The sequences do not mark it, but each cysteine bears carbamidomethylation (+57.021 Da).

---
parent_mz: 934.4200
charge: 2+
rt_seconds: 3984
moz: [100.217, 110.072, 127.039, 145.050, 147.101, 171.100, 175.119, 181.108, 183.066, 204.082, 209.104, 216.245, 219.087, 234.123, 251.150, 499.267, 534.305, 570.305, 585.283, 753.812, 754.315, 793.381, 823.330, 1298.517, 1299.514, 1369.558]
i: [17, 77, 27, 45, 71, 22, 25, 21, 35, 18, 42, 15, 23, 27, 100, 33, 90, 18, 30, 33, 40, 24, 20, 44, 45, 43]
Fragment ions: y1 +R = 175.119; y4 +YPV = 534.305; y11 = 1298.517; y12 +A = 1369.558; y13^2+ +H = 753.812; b4 = 499.267; b5 +A = 570.305; H immonium = 110.072; y13^2+ M+1 = 754.315; y11 M+1 = 1299.514
Matches: {"FTIHACSGEDTDYPVR": "probable, 90%"}
PTMs: only the fixed ones
Chemical formula: C80H118N22O28S
Monoisotopic mass: 1866.8207 Da
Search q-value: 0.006
Protein: Centrosomal protein of 104 kDa (CHLRE_10g431150v5, A0A2K3D9W0)
Location: 12-27
Taxon: Chlamydomonas reinhardtii
Order taken from the database: F1-I3, C6-D12, Y13-V15

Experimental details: This sample is of Chlamydomonas reinhardtii origin. Recorded for this sample: strain: 21gr (CC-1690, mt+); genotype: wild type; material: cilia. The digesting enzyme was trypsin. Acquisition: HCD on Q Exactive HF.